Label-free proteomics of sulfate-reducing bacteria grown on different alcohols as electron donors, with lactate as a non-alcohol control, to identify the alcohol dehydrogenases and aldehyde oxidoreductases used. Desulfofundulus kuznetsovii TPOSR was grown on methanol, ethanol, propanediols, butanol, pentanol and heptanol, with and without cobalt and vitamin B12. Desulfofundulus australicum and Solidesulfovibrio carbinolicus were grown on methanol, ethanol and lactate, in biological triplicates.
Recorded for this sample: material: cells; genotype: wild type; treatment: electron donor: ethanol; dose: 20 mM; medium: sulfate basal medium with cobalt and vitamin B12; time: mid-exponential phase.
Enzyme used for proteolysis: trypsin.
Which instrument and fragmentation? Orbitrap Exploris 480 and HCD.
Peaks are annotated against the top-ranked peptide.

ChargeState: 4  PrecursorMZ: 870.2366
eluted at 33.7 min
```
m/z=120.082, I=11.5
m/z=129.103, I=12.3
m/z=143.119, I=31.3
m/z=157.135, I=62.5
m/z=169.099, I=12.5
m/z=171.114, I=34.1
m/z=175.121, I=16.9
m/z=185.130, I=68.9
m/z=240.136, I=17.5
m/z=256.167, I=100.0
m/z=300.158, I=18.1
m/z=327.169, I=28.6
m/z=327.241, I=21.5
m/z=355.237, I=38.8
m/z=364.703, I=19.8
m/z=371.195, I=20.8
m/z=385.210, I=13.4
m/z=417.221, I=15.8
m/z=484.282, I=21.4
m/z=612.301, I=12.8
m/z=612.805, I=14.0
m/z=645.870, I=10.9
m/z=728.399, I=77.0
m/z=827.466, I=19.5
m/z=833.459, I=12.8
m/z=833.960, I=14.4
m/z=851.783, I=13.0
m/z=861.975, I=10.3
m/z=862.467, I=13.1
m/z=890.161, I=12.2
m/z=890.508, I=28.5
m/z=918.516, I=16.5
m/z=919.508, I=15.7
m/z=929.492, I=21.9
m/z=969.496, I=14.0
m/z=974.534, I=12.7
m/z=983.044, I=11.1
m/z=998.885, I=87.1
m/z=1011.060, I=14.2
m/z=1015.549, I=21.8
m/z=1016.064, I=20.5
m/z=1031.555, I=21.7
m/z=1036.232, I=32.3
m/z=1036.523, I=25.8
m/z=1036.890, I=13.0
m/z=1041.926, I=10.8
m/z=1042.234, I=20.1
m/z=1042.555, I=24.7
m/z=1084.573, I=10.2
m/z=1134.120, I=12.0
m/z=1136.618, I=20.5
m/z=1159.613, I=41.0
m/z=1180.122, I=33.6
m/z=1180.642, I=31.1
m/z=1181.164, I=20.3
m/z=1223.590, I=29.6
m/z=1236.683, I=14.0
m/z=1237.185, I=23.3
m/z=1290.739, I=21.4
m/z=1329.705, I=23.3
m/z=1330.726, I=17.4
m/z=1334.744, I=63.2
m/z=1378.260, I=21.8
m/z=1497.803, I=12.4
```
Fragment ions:
175.121  y1
728.399  y6
364.703  y6^2
827.466  y7
974.534  y8
1031.555  y9
1159.613  y11
1329.705  y13
1015.549  y20^2
1136.618  y23^2
1180.122  y24^2
1236.683  y25^2
1334.744  y27^2
890.161  y27^3
1378.260  y28^2
1497.803  y31^2
998.885  y31^3
185.130  b2
256.167  b3
355.237  b4
484.282  b5
1011.060  b22^2
1084.573  y10-H2O
929.492  y18-H2O^2
157.135  a2
327.241  a4
143.119  internal AV-CO
169.099  internal PA
171.114  internal AV
240.136  internal PAA
300.158  internal AVE
327.169  internal PAAS
120.082  imm(F)
1237.185  y25^2 isotope
Candidate peptides:
- AIAVEPAASPVLSGGKPGPHAIQGIGAGFVPEVLDR, high
Modifications: none | Molecular formula: C157H253N43O46 | Theoretical neutral mass: 3476.8780 Da | Mass error: +11.3 ppm | Neutral mass: 3476.917 Da | Residues the ladder does not order: A1-I2, P6-A8, P10-V11, G14-K16, P17-I22, G24-I25, G26-A27, P31-D35